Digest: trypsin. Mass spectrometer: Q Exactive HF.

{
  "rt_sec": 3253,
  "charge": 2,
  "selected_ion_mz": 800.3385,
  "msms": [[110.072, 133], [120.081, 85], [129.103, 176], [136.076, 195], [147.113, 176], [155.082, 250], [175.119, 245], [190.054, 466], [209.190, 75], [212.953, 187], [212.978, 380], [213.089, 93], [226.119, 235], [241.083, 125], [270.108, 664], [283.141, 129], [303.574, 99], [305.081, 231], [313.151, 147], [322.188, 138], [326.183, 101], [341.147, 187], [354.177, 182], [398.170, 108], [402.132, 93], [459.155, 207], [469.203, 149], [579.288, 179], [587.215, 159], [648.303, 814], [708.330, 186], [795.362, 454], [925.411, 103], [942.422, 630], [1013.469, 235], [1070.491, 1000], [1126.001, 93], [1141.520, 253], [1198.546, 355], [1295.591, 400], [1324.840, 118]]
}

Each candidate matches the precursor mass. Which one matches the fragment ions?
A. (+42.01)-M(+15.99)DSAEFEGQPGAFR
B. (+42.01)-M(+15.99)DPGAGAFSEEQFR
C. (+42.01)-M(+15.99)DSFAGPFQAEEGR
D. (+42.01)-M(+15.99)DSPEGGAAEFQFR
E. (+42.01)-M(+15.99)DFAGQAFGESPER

(+42.01)-M(+15.99)DPGAGAFSEEQFR (B). Matching b and y ions: 6 for A, 17 for B, 5 for C, 6 for D and 5 for E.

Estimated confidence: 99%
Peak assignments: 1070.491 y_9; 648.303 y_12++; 270.108 int. DPG; 942.422 y_7; 190.054 b_1; 795.362 y_6; 1295.591 y_12; 1198.546 y_11; 1141.520 y_10; 155.082 int. PG; 175.119 y_1; 226.119 int. PGA; 1013.469 y_8; 305.081 b_2; 459.155 b_4; 341.147 int. DPGA; 708.330 y_5; 354.177 int. PGAGA; 579.288 y_4; 587.215 b_6; 322.188 y_2; 283.141 int. PGAG; 241.083 b_2-CH4SO; 925.411 y_7-NH3; 213.089 int. DP; 402.132 b_3; 120.081 imm F